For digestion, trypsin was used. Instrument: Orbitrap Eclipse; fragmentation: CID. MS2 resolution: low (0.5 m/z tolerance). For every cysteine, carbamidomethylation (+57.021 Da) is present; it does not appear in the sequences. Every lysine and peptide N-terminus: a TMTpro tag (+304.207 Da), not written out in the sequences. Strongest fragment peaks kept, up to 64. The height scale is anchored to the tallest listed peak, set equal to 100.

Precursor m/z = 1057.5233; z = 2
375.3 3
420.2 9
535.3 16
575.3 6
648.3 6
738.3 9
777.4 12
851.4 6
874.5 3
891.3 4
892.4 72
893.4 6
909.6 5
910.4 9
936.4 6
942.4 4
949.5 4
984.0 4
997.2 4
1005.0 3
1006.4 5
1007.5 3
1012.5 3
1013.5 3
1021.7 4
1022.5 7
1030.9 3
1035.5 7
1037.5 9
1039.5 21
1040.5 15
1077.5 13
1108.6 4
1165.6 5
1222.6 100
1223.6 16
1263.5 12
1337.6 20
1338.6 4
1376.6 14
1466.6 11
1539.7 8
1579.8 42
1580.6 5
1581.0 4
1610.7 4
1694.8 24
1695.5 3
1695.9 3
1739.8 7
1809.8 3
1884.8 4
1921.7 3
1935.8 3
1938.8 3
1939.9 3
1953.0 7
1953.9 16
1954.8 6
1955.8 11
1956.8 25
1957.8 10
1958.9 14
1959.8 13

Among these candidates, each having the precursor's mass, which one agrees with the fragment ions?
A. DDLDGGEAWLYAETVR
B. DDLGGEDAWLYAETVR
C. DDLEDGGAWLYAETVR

Which one? C, DDLEDGGAWLYAETVR.

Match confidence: firm, 99%
Matched peaks:
* 375.3 = y3
* 420.2 = b1
* 535.3 = b2
* 575.3 = y5
* 648.3 = b3
* 738.3 = y6
* 777.4 = b4
* 851.4 = y7
* 874.5 = b5-H2O
* 892.4 = b5
* 893.4 = b5 M+1
* 949.5 = b6
* 1006.4 = b7
* 1007.5 = b7 M+1
* 1037.5 = y8
* 1077.5 = b8
* 1108.6 = y9
* 1165.6 = y10
* 1222.6 = y11
* 1223.6 = y11 M+1
* 1263.5 = b9
* 1337.6 = y12
* 1338.6 = y12 M+1
* 1376.6 = b10
* 1466.6 = y13
* 1539.7 = b11
* 1579.8 = y14
* 1580.6 = y14 M+1
* 1610.7 = b12
* 1694.8 = y15
* 1739.8 = b13
* 1939.9 = b15